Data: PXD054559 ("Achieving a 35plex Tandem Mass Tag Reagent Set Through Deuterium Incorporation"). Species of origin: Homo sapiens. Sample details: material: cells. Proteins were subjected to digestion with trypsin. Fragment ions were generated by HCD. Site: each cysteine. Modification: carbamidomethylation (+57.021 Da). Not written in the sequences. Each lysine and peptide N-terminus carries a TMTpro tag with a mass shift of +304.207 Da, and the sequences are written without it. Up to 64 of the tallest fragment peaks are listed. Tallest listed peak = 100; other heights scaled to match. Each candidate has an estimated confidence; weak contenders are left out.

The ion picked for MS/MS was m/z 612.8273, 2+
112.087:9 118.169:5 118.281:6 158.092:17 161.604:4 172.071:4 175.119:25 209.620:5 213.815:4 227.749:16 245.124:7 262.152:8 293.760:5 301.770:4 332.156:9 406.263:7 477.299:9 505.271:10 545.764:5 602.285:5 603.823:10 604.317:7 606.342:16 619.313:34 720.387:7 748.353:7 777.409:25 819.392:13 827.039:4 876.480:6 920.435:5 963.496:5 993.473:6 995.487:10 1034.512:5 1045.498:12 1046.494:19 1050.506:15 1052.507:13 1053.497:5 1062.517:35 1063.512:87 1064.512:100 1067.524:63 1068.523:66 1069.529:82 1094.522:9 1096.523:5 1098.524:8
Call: TAENGVSSR
Match probability: 99%
Modifications: only the fixed ones | Theoretical neutral mass: 1223.6431 Da | Share of listed intensity explained: 28% | Bond coverage: 8 of 8 | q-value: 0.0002 | From protein: N-alpha-acetyltransferase 25, NatB auxiliary subunit (NAA25, Q14CX7) | Position in protein: 715-723 | Organism: Homo sapiens | Observed mass: 1223.640 Da | Residues whose order the peaks leave open: none
Annotated peaks:
112.09	imm. R-NH3
158.09	y1-NH3
175.12	y1
245.12	y2-NH3
262.15	y2
332.16	y3-NH3
406.26	b1
477.30	b2
505.27	y5
602.29	y6-NH3
603.82	prec-H2O^2
604.32	prec-NH3^2
606.34	b3
619.31	y6
720.39	b4
748.35	y7
777.41	b5
819.39	y8
876.48	b6
963.50	b7